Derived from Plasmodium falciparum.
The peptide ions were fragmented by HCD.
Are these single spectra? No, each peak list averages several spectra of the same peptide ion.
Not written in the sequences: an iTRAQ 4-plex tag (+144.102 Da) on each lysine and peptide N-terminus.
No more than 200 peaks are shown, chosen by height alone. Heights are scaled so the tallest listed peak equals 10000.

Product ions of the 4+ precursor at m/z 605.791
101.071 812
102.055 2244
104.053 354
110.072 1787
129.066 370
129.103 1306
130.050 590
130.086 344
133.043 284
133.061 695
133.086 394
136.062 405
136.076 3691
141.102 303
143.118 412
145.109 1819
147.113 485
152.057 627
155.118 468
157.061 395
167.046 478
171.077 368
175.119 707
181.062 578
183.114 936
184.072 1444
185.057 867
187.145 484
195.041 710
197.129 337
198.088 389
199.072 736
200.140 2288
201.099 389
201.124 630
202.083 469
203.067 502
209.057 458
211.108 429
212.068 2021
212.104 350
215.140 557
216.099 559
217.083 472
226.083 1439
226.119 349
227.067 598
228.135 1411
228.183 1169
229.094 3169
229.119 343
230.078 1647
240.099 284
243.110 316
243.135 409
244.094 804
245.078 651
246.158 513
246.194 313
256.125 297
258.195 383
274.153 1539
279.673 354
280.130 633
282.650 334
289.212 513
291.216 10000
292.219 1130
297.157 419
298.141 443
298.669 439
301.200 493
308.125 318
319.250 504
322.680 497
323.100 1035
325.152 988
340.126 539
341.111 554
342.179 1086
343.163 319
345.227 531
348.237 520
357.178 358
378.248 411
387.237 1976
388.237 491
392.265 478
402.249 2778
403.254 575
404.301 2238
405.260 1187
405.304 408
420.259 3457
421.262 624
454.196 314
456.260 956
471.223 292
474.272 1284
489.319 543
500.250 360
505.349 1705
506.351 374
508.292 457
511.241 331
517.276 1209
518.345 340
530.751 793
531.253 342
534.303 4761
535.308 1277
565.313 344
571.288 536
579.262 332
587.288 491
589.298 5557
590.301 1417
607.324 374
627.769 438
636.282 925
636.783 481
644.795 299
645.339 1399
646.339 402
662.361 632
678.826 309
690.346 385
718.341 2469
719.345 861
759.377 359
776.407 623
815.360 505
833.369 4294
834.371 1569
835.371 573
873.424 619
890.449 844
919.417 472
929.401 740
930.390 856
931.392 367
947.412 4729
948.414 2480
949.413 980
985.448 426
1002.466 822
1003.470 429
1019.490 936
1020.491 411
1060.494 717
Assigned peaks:
291.22	y1
589.30	b4
534.30	y3
947.41	b7
833.37	b6
420.26	y2
229.09	int NN
402.25	y2-18
948.41	b7 13C
718.34	b5
200.14	int NL-28
102.06	imm(E)
387.24	b2
145.11	cleaved tag
230.08	int DN
834.37	b6 13C
274.15	b1
226.08	int EN-18
590.30	b4 13C
228.14	int NL
645.34	y4-17
474.27	b3
535.31	y3 13C
517.28	y3-17
292.22	y1 13C
342.18	int NLN
949.41	b7 13C2
456.26	b3-18
183.11	int LS-18
1019.49	y7
185.06	int SD-18
719.35	b5 13C
930.39	b7-17
890.45	y6
1002.47	y7-17
101.07	imm(Q)
244.09	int EN
929.40	b7-18
1060.49	b8
245.08	int DE
662.36	y4
201.12	int LS
421.26	y2 13C
776.41	y5
873.42	y6-17
227.07	int DE-18
403.25	y2-18 13C
835.37	b6 13C2
216.10	int EN-28
215.14	int IE-28
571.29	b4-18
246.16	a1
815.36	b6-18
203.07	int SD
322.68	y4-18^2+
388.24	b2 13C
217.08	int DE-28
919.42	a7
202.08	int DN-28
1003.47	y7-17 13C
1020.49	y7 13C
243.14	int IE
646.34	y4-17 13C
201.10	int NN-28
690.35	a5
931.39	b7-17 13C
759.38	y5-17
357.18	int NIE
343.16	int DNL
243.11	int NQ
471.22	int NNIE
Possible identities:
  ELSDEDNLNNIENNQNEK (99%)
Modified residues: only the fixed ones | Molecular formula: C92[13C]6H158N28[15N]2O41